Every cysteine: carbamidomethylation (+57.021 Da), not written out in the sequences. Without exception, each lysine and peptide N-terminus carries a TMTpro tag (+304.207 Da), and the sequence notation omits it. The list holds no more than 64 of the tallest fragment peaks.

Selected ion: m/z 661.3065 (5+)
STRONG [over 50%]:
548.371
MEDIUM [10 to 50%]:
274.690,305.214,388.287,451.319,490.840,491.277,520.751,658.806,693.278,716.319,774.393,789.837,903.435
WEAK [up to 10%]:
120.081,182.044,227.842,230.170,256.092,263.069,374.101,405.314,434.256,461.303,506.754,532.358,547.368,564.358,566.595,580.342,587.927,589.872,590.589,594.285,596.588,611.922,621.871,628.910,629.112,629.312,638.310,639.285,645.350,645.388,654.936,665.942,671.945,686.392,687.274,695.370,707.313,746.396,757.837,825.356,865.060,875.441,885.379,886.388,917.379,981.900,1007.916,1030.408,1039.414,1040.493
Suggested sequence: EGPGEEHFEDM[Oxidation]AS[Phospho]DEDM[Oxidation]KPK
ID confidence: firm, 99%
PTMs: oxidation on M11, phosphorylation on S13 and oxidation on M17
Monoisotopic mass: 3301.4978 Da
Explained intensity: 70%
Bonds covered: 17 of 19
Taxon: Homo sapiens
Residues the ladder does not order: P3-G4, S13-D14
Labelled peaks: 120.08 -> F immonium, 263.07 -> internal-DM[Oxidation], 274.69 -> y2++, 305.21 -> whole tag, 434.26 -> b1+, 451.32 -> y1+, 490.84 -> y3++, 491.28 -> b2+, 520.75 -> b7++, 532.36 -> y4-CH4SO++, 548.37 -> y2+, 564.36 -> y4++, 580.34 -> internal-M[Oxidation]K, 589.87 -> y5-CH4SO++, 594.29 -> b8++, 621.87 -> y5++, 645.35 -> b4+, 658.81 -> b9++, 686.39 -> y6++, 695.37 -> internal-DM[Oxidation]K, 707.31 -> b10-H2O++, 716.32 -> b10++, 746.40 -> a5+, 774.39 -> b5+, 789.84 -> b11++, 825.36 -> b12++, 875.44 -> a6+, 903.44 -> b6+, 917.38 -> b14-H3PO4++, 981.90 -> b15-H3PO4++, 1039.41 -> b16-H3PO4++, 1040.49 -> b7+

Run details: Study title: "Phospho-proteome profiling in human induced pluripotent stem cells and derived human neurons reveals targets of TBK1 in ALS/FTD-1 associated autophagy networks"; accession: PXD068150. Sample source (organism): Homo sapiens. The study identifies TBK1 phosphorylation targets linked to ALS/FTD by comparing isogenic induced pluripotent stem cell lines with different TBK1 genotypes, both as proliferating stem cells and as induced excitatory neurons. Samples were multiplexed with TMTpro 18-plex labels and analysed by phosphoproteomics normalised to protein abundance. Sample details: method: TMTpro 18-plex, Orbitrap HCD MS2. The protein sample was treated with trypsin for digestion. These are HCD spectra.